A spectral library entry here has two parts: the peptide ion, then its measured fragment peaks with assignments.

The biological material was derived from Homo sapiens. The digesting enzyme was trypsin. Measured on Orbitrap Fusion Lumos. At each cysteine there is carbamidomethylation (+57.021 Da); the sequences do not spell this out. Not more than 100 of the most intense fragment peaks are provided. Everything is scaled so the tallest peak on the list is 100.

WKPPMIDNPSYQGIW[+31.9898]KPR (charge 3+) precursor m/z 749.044
159.091 / 28% = immonium W
170.059 / 30%
175.119 / 24% = y1
178.218 / 8%
184.107 / 5%
185.165 / 5%
187.143 / 7%
199.180 / 8%
201.105 / 7% = int. PM-CO
204.581 / 4%
223.108 / 12%
229.100 / 11% = int. PM
244.165 / 6%
254.149 / 7%
270.159 / 9%
272.172 / 17% = y2
298.155 / 54% = b2-NH3
299.137 / 7% = int. NPS
315.178 / 9% = b2
326.154 / 7% = int. PPM
394.727 / 7% = y6++
398.160 / 4%
400.266 / 7% = y3
415.002 / 5%
439.237 / 7% = int. PPMI
457.211 / 9% = int. PMID
504.760 / 5%
532.232 / 5%
554.263 / 19% = int. PPMID
601.310 / 17% = y4-NH3
611.968 / 12% = y15+++
618.336 / 8% = y4
635.301 / 5%
644.319 / 24% = y16+++
651.276 / 9%
668.307 / 29% = int. PPMIDN
690.340 / 8%
720.382 / 6%
731.409 / 13% = y5
732.396 / 12%
734.395 / 11%
788.438 / 38% = y6
803.413 / 11% = y13++
834.380 / 9%
852.386 / 11%
862.455 / 8%
869.430 / 6%
899.481 / 12% = y7-NH3
916.500 / 26% = y7
917.471 / 33%
917.947 / 19%
952.478 / 7%
957.464 / 11% = y16-NH3++
965.976 / 100% = y16++
1009.521 / 12%
1010.510 / 7%
1079.561 / 19% = y8
1117.588 / 8%
1169.543 / 13%
1196.643 / 7%
1217.637 / 8%
1263.643 / 34% = y10
1377.693 / 17% = y11
1492.702 / 8% = y12
Reliability: 90%